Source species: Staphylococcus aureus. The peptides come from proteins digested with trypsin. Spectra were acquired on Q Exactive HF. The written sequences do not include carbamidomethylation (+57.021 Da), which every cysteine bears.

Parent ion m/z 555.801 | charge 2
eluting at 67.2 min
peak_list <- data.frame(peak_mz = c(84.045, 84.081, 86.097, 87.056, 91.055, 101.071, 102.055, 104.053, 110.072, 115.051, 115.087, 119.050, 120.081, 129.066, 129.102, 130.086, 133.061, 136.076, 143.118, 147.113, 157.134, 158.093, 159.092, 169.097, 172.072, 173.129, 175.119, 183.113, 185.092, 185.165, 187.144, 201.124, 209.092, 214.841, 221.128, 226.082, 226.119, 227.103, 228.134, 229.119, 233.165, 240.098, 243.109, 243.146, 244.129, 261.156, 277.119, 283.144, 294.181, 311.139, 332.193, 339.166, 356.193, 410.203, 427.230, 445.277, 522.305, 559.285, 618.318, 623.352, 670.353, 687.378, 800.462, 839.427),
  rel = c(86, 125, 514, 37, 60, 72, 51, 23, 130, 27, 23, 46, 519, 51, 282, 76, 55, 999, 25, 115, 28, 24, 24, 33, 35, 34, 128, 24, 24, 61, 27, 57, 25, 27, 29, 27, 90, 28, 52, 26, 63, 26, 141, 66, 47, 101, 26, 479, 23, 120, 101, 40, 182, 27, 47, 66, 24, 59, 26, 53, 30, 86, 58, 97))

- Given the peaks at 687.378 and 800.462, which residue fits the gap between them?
  That is a gap of 113.084, so it matches leucine or isoleucine (L/I) (residue mass 113.084).

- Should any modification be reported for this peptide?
  No modification to report.

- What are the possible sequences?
  YFINQLANK [99%]

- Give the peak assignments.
  immonium Y 136.076, immonium F 120.081, immonium L/I 86.097, a2 283.144, y1-H2O 129.102, INQ internal 356.193, NQ internal 243.109, immonium K-NH3 84.081, b2 311.139, y1 147.113, y2 261.156, y3 332.193, immonium Q-NH3 84.045, y6 687.378, y1-NH3 130.086, immonium Q 101.071, y4 445.277, y2-H2O 243.146, y7 800.462, IN internal 228.134, NQLA internal 427.230, y2-NH3 244.129, immonium N 87.056, y6-NH3 670.353